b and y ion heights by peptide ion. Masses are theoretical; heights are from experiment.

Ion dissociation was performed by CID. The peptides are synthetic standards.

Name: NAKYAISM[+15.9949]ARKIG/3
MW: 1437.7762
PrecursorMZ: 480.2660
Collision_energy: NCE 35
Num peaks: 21
157.595 4 b3(2+)
186.087 2 b2
189.123 2 y2
314.182 2 b3
317.218 2 y3
346.200 4 y6(2+)
374.703 1 b7(2+)
389.716 9 y7(2+)
446.258 39 y8(2+)
448.221 6 b8(2+)
473.319 1 y4
544.357 6 y5
548.283 6 b5
561.790 1 b10(2+)
563.308 100 y10(2+)
625.837 10 b11(2+)
627.355 63 y11(2+)
661.367 6 b6
662.874 11 y12(2+)
691.392 4 y6
778.424 7 y7

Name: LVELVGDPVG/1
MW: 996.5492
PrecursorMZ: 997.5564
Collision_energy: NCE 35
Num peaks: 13
342.202 5 b3
387.187 2 y4
444.209 1 y5
455.286 13 b4
543.277 6 y6
554.355 30 b5
611.376 6 b6
656.361 11 y7
726.403 94 b7
785.404 10 y8
823.456 9 b8
884.472 4 y9
922.524 100 b9

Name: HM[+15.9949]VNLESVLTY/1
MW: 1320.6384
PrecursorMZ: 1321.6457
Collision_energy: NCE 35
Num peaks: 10
498.213 3 b4
611.297 11 b5
740.340 31 b6
827.372 20 b7
926.440 78 b8
938.483 1 y8
1037.551 2 y9
1039.524 100 b9
1140.572 84 b10
1184.587 2 y10

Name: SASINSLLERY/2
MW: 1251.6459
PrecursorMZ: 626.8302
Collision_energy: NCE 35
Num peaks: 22
182.081 4 y1
246.108 10 b3
338.182 53 y2
359.193 12 b4
447.738 2 y7(2+)
467.225 75 y3
473.235 11 b5
504.280 5 y8(2+)
536.293 75 b10(2+)
547.796 26 y9(2+)
560.267 7 b6
580.309 99 y4
583.314 4 y10(2+)
673.352 12 b7
693.393 33 y5
780.425 57 y6
786.436 11 b8
894.468 100 y7
915.478 9 b9
1007.552 15 y8
1071.579 14 b10
1094.584 25 y9

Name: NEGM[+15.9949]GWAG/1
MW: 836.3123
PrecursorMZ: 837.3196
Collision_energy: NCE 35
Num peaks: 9
244.093 1 b2
301.114 4 b3
448.150 28 b4
505.171 9 b5
537.213 7 y5
594.234 43 y6
691.250 100 b6
723.277 9 y7
762.288 85 b7

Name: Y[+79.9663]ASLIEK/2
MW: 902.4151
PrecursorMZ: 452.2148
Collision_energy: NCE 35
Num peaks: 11
147.113 7 y1
276.155 25 y2
315.074 37 b2
389.239 23 y3
402.106 9 b3
502.324 13 y4
515.190 9 b4
589.356 100 y5
628.274 23 b5
660.393 3 y6
757.317 20 b6

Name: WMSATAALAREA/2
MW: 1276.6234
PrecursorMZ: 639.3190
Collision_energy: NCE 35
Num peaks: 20
219.098 5 y2
375.199 22 y3
405.159 6 b3
446.236 30 y4
476.196 6 b4
530.274 28 b10(2+)
546.279 4 y11(2+)
559.320 32 y5
577.244 12 b5
594.795 100 b11(2+)
630.357 82 y6
648.281 5 b6
701.394 23 y7
719.318 13 b7
802.442 13 y8
832.402 21 b8
873.479 18 y9
903.439 20 b9
960.511 1 y10
1059.540 43 b10